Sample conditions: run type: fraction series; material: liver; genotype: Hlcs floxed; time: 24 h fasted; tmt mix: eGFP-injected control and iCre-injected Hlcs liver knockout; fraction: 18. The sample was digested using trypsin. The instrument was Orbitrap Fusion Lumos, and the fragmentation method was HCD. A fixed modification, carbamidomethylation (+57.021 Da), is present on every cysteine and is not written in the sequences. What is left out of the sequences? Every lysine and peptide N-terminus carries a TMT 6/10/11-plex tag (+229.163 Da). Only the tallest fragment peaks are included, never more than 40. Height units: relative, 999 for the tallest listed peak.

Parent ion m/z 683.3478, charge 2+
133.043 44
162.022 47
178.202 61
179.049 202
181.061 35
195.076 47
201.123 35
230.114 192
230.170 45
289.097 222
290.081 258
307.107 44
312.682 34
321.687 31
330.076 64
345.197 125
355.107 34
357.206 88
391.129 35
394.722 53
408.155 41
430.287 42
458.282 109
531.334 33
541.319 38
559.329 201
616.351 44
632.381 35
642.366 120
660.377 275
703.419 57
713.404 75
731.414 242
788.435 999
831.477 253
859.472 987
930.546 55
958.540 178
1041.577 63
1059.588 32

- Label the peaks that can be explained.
  179.049,y1
307.107,y2
408.155,y3
345.197,b1
458.282,b2
559.329,b3
660.377,b4
731.414,b5
788.435,b6
859.472,b7
958.540,b8
1059.588,b9
289.097,y2-H2O
290.081,y2-NH3
391.129,y3-NH3
541.319,b3-H2O
642.366,b4-H2O
713.404,b5-H2O
1041.577,b9-H2O
430.287,a2
531.334,a3
632.381,a4
703.419,a5
831.477,a7
930.546,a8
201.123,int. VT
230.114,int. TQ
133.043,imm. C(cam)
230.170,tag ion

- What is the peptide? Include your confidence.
  DLTTAGAVTQC
Conf.: 99%